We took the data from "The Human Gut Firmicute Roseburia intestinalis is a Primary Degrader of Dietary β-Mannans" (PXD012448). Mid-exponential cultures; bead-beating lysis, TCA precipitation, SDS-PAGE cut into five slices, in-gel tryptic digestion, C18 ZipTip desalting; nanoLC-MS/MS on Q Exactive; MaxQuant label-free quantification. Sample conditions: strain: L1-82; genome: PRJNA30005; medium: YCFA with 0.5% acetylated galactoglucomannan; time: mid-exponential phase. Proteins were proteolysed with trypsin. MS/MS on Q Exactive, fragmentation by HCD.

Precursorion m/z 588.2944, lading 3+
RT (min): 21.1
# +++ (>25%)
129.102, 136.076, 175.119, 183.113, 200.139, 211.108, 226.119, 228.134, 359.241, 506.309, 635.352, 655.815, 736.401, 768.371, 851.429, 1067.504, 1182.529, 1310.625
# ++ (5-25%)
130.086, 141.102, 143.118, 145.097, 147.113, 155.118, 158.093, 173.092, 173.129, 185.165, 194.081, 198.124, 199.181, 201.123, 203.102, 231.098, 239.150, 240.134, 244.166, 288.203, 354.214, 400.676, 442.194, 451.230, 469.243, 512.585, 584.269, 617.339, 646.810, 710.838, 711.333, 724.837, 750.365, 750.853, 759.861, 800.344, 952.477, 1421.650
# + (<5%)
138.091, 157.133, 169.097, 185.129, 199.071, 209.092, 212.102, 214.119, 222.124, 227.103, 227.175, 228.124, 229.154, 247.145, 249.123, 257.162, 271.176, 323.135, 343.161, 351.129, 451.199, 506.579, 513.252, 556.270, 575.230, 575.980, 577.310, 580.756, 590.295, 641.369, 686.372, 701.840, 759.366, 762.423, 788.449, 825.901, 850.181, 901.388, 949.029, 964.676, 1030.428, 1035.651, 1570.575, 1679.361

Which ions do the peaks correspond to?
175.119	y1 +R
288.203	y2 +L
359.241	y3 +A
506.309	y4 +F
635.352	y5 +E
736.401	y6 +T
851.429	y7 +D
952.477	y8 +T
1067.504	y9 +D
1182.529	y10 +D
1310.625	y11 +K
655.815	y11++
768.371	y13++ +PQ
512.585	y13+++
228.134	b2 +LN
158.093	y1-NH3
271.176	y2-NH3
617.339	y5-H2O
646.810	y11-H2O++
1421.650	y12-NH3
710.838	y12-H2O++
711.333	y12-NH3++
759.366	y13-H2O++
759.861	y13-NH3++
211.108	b2-NH3
200.139	a2
157.133	internal AL-CO
185.129	internal AL
198.124	internal PQ-CO
203.102	internal TE-CO
212.102	internal NP
226.119	internal PQ
231.098	internal TE
257.162	internal QK
354.214	internal PQK
469.243	internal PQKD
584.269	internal PQKDD

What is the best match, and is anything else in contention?
LNPQKDDTDTEFALR
Reliability: very strong